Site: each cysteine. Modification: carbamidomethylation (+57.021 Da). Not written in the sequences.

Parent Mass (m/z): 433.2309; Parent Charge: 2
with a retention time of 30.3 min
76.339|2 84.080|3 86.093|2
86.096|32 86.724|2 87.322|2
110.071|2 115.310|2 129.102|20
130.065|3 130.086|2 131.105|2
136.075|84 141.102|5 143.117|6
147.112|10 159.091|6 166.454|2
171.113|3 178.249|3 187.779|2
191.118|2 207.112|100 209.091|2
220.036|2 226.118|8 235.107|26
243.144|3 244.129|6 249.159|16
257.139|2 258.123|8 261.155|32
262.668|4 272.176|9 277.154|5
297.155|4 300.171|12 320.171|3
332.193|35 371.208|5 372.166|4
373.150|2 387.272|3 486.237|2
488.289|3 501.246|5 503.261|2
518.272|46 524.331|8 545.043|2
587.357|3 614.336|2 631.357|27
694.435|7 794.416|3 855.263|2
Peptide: AYIWANK (very high, 99%)
Modifications: none
Chemical formula: C42H60N10O10
Calculated mass: 864.4494 Da
Precursor mass error: -2.5 ppm
Matched intensity: 84%
Stretches of unproven order: none
Fragment matches:
84.080 → imm(K-NH3)
86.096 → imm(L/I)
129.102 → y1-H2O
130.086 → y1-NH3
136.075 → imm(Y)
147.112 → y1
159.091 → imm(W)
207.112 → a2
235.107 → b2
243.144 → y2-H2O
244.129 → y2-NH3
249.159 → internal YI-CO
258.123 → internal WA
261.155 → y2
272.176 → internal IW-CO
277.154 → internal YI
300.171 → internal IW
332.193 → y3
371.208 → internal IWA
372.166 → internal WAN
501.246 → y4-NH3
518.272 → y4
631.357 → y5
794.416 → y6

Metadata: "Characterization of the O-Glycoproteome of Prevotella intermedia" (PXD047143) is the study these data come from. The sample under study is from Prevotella intermedia ATCC 25611 = DSM 20706. The sample: strain: ATCC 25611. Proteins were digested with trypsin. Instrument | Orbitrap Fusion Lumos.